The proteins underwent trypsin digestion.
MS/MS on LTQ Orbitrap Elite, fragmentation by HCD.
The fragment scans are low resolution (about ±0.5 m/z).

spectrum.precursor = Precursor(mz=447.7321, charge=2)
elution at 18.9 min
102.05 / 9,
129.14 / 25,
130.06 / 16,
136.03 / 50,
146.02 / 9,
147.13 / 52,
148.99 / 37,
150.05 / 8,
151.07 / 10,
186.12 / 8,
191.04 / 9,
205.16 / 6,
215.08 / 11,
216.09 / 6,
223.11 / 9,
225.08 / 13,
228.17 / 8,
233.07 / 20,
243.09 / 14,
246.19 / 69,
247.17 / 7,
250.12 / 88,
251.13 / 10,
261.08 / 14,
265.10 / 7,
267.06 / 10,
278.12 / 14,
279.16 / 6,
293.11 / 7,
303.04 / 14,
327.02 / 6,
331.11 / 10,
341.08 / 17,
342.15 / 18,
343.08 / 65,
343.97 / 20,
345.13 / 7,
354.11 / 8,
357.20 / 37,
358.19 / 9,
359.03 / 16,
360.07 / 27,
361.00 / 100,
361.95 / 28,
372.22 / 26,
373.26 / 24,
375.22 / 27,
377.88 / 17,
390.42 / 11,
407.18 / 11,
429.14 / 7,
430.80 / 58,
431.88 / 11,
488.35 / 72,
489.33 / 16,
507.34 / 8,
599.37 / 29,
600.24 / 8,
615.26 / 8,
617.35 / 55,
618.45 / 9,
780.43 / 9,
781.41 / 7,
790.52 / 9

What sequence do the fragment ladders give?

The precursor sits at m/z 447.7321 with charge 2+, so the neutral mass is 893.450 Da.

y ladder from the C-terminus, baseline water + proton = 19.018:
y1 147.13: +128.11 = K/Q
y2 246.19: +99.06 = V
y3 375.22: +129.03 = E
y4 488.35: +113.13 = L/I
y5 617.35: +129.00 = E
y6 780.43: +163.08 = Y
The gap from the last y ion to the whole peptide (MH+) is 114.03, which corresponds to N

b ladder from the N-terminus, baseline proton = 1.007:
b2 278.12: +277.11 = a gap consistent with N + Y
b3 407.18: +129.06 = E

Spectrum assigned to NYEIEVK (calc. 893.449 Da). The masses do not tell L from I or K from Q, so that choice is not read from the ladders.

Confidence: very high
Peak annotations: 129.14 = y(1)-18 | 136.03 = Y immonium | 147.13 = y(1) | 228.17 = y(2)-18 | 246.19 = y(2) | 250.12 = a(2) | 261.08 = b(2)-17 | 278.12 = b(2) | 357.20 = y(3)-18 | 375.22 = y(3) | 407.18 = b(3) | 488.35 = y(4) | 489.33 = y(4) isotope | 599.37 = y(5)-18 | 600.24 = y(5)-18 isotope | 617.35 = y(5) | 618.45 = y(5) isotope | 780.43 = y(6)